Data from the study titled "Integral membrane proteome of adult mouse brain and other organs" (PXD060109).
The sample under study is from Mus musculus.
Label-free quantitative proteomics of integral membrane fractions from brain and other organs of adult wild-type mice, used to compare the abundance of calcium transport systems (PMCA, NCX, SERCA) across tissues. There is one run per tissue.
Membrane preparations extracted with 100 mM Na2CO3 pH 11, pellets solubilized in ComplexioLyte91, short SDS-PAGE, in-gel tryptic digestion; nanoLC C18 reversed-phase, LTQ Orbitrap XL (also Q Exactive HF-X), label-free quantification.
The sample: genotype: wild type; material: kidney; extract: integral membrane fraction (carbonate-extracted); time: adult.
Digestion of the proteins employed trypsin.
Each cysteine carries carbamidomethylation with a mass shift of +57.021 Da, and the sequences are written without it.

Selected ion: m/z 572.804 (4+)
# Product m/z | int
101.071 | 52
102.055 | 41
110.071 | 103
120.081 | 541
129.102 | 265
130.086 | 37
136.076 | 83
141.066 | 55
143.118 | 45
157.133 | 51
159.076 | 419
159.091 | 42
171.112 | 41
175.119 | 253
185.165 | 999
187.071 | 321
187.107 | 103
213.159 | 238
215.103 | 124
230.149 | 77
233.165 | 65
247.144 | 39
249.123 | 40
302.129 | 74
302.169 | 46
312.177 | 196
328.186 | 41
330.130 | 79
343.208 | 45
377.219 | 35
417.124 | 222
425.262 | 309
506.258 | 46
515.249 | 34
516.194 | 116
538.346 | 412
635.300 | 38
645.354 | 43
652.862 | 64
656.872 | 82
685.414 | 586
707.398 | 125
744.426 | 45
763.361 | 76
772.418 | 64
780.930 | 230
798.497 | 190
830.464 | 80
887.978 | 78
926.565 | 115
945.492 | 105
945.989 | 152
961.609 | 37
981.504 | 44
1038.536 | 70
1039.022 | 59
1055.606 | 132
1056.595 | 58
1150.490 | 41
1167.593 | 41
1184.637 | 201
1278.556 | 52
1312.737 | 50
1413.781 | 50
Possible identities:
- LVDADDVFTKEEQIFLLHR [0.99]
PTMs: none | Elemental formula: C104H162N26O32 | Monoisotopic mass: 2287.1848 Da | Matched intensity: 82% | Bond coverage: 17 of 18 | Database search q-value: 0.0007 | From protein: Parathyroid hormone/parathyroid hormone-related peptide receptor (Pth1r, P41593) | Species: Mus musculus | Measured neutral mass: 2287.187 Da | Termini: one end was not made by the enzyme
Labelled peaks:
ion	m/z
immonium Q	101.071
immonium E	102.055
immonium H	110.071
immonium F	120.081
int DA-CO	159.076
y1+	175.119
a2+	185.165
int DA	187.071
int VD-CO	187.107
b2+	213.159
int VD	215.103
int TK	230.149
int VF	247.144
int FT	249.123
y2+	312.177
b3+	328.186
int DDV	330.130
y5++	343.208
int FTK	377.219
int DADD	417.124
y3+	425.262
int FTKE	506.258
int KEEQ	515.249
y4+	538.346
y10++	656.872
y5+	685.414
y11++	707.398
y12-NH3++	772.418
y12++	780.930
y6+	798.497
y13++	830.464
y14++	887.978
y7+	926.565
y15++	945.492
y15++ isotope	945.989
y8+	1055.606
y9+	1184.637
y10+	1312.737
y11+	1413.781